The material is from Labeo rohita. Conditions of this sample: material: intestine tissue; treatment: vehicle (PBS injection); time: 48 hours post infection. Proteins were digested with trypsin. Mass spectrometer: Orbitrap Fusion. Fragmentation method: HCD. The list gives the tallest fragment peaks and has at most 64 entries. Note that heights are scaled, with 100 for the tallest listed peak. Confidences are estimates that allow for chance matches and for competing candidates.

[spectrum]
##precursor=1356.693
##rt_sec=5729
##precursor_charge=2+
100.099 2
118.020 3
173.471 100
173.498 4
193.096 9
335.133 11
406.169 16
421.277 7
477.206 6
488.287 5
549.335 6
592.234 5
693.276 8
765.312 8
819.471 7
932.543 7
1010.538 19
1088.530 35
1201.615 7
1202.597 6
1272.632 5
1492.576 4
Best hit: [Carbamidomethyl]-YNAADTPPLLQQAALPLLTNDQC[Carbamidomethyl]K (40%); or other (60%)
Observed mass: 2711.371 Da
Peak assignments: 193.096 is a1+, 335.133 is b2+, 406.169 is b3+, 421.277 is int PPLL, 477.206 is b4+, 549.335 is int PPLLQ, 592.234 is b5+, 693.276 is b6+, 765.312 is y6+, 1010.538 is y18++, 1088.530 is y9+, 1201.615 is y10+